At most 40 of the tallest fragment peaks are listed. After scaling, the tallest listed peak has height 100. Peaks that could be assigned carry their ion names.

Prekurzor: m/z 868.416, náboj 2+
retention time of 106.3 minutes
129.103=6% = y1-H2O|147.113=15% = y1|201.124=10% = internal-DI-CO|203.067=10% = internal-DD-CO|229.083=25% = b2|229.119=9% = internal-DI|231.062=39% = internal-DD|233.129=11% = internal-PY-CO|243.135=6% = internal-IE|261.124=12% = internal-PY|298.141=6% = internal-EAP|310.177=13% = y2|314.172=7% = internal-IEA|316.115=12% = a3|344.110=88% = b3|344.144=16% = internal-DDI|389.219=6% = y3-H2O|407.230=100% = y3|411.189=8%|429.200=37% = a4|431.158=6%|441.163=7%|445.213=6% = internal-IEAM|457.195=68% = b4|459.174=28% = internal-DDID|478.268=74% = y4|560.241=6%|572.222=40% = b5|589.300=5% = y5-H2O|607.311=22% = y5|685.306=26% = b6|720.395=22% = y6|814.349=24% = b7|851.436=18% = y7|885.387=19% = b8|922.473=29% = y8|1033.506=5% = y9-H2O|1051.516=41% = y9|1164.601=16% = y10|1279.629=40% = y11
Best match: (+42.01)-ADDIDIEAMLEAPYK (highly likely, 90%)
Molecular formula: C76H118N16O28S; Calculated monoisotopic mass: 1734.8022 Da; Protein: RNA-binding protein 39 (RBM39, Q14498); Taxon: Homo sapiens; Precursor neutral mass: 1734.817 Da; Residues the ladder does not order: A1-D2

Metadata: Material from Homo sapiens was analysed. Conditions of this sample: strain: A375 melanoma cell line; material: cells; extract: streptavidin enrichment of biotinylated proteins. The proteins had been digested by trypsin. Mass spectrometer: Q Exactive. Fragmentation method: HCD.